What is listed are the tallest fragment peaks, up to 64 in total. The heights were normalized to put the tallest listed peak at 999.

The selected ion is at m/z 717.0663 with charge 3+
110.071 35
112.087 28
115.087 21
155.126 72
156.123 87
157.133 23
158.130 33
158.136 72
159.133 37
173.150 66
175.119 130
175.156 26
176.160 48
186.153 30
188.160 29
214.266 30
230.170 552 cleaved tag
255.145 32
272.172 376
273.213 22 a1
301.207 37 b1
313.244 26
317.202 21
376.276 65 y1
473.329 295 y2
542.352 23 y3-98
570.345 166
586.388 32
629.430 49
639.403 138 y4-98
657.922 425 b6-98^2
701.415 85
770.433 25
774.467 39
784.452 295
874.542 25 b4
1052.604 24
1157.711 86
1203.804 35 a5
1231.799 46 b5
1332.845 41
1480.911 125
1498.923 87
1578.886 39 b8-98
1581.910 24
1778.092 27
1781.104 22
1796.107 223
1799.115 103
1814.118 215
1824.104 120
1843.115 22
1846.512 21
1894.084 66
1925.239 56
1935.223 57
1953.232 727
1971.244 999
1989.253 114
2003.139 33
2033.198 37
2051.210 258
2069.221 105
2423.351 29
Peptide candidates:
1) [TMT6plex]-ASK[TMT6plex]EK[TMT6plex]T[Phospho]PS[Phospho]PK[TMT6plex] (99%)
Calculated monoisotopic mass: 2148.1768 Da
Matched intensity: 24%
Backbone bonds with an ion: 5 of 9
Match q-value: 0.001
Protein: Nuclear ubiquitous casein and cyclin-dependent kinase substrate 1 (NUCKS1, Q9H1E3)
Taxon: Homo sapiens
Residues whose order the peaks leave open: S2-E4, T6-S8

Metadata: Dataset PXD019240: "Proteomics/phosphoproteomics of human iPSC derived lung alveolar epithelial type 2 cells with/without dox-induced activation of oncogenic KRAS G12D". The sample is from Homo sapiens. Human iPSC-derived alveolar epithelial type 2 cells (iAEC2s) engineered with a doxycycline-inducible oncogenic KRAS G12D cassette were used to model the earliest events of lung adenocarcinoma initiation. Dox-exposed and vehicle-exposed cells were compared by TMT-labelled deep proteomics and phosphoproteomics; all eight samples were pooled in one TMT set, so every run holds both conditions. Conditions of this sample: strain: iPSC line with NKX2-1 GFP and SFTPC tdTomato reporters; material: iPSC-derived alveolar epithelial type 2 cells; genotype: doxycycline-inducible KRAS G12D in AAVS1; extract: phosphopeptide enrichment; tmt mix: doxycycline vs vehicle. Proteins were subjected to digestion with trypsin. Note that the instrument was Q Exactive HF-X. Where isotope peaks gave a fragment's charge, it was converted to its singly charged m/z.